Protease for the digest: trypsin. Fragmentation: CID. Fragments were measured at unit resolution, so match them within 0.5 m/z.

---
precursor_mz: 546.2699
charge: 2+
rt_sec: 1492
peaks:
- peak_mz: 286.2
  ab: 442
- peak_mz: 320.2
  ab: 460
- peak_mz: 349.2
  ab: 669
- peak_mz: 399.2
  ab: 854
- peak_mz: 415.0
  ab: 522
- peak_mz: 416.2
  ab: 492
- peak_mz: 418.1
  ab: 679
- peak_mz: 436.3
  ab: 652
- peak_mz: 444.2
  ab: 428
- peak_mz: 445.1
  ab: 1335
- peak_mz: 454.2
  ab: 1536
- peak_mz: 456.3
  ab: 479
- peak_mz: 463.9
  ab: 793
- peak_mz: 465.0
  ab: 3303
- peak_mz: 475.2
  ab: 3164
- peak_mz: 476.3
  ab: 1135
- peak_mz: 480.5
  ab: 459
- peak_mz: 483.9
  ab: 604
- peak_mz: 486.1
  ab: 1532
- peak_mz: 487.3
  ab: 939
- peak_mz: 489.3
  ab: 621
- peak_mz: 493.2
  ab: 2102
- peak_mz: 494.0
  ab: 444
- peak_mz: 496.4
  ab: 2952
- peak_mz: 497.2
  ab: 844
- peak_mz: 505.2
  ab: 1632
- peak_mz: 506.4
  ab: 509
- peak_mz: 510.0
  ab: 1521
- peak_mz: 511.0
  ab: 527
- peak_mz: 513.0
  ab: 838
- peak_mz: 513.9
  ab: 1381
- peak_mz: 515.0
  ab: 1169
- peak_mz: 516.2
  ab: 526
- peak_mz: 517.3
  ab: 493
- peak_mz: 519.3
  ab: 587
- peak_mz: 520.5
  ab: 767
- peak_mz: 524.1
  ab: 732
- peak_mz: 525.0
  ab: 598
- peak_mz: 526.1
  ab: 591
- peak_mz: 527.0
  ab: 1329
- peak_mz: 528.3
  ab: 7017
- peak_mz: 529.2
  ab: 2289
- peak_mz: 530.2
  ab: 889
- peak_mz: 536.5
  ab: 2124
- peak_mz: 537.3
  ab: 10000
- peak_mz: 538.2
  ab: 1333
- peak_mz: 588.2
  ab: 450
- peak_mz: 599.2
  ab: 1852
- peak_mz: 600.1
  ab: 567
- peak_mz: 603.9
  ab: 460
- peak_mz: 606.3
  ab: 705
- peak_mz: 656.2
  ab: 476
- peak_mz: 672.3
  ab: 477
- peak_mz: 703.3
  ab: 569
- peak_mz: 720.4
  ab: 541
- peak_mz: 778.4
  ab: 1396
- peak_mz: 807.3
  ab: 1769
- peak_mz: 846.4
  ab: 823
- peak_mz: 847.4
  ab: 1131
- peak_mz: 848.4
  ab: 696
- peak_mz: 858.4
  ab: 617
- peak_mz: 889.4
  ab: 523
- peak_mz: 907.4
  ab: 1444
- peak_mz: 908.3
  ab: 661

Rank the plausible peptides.
LAEGDIGSSSR
How sure: 99%

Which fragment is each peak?
  286.2 a3
  349.2 y3
  418.1 y4-H2O
  436.3 y4
  454.2 y9²⁺
  475.2 y5-H2O
  476.3 y5-H2O iso1
  486.1 b5
  493.2 y5
  537.3 parent-H2O²⁺
  588.2 y6-H2O
  599.2 b6
  600.1 b6 iso1
  606.3 y6
  656.2 b7
  703.3 y7-H2O
  778.4 y8
  907.4 y9
  908.3 y9 iso1

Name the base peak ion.
Ion: parent-H2O²⁺. m/z: 537.3. Corresponds to the whole peptide after loss of water.

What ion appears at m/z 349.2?
mz=349.2; ion=y3; description=the last 3 residues (SSR), charge 1+

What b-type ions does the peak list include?
b5, b6 and b7.